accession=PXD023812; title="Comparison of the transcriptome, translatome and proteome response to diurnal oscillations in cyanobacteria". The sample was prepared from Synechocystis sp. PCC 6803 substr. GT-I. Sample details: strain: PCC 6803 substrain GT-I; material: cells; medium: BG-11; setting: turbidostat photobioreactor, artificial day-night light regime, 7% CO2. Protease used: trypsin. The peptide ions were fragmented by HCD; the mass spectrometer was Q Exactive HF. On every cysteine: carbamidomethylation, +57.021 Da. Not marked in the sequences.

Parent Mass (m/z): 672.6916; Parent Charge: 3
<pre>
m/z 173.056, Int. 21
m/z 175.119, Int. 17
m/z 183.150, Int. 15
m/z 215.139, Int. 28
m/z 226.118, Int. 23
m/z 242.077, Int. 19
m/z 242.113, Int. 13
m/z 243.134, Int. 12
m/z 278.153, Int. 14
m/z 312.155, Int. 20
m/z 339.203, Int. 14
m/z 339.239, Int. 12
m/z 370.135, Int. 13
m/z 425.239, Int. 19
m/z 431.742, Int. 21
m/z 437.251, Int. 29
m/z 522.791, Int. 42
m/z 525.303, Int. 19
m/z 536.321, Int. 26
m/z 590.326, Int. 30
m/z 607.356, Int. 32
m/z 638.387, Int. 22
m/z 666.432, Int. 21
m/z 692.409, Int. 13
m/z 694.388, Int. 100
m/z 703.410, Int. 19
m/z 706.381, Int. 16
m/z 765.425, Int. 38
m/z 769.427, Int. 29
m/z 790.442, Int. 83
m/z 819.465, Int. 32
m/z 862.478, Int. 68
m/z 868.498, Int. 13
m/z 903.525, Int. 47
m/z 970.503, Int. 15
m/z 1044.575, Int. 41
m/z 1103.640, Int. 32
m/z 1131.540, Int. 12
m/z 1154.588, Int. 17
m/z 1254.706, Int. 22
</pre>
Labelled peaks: 173.056 int(GD), 175.119 y1, 242.113 b3, 339.203 int(PGLA), 431.742 y8^2, 437.251 y3, 525.303 b6, 536.321 y4, 590.326 y5-17, 607.356 y5, 638.387 b7, 694.388 y6, 765.425 y7, 769.427 b8, 862.478 y8, 868.498 b9, 1131.540 y11-17, 1154.588 b12
Peptide matches:
* SPGLAVLMVGDNPASAVYVR (almost certain, 99%)
Modifications: none
Mass error: +1.0 ppm
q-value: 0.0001
From protein: Bifunctional protein FolD (folD, Q55626)
Residues: 38-57
Taxon: Synechocystis sp.
Residues whose order the peaks leave open: S1-G3, L4-V6, G10-N12, Y18-V19
Another precursor seems to contribute: ELSLLSLSQLSR, charge 2, m/z 673.39; its peaks: 243.134 b2, 703.410 y6, 790.442 y7, 903.525 y8, 1103.640 y10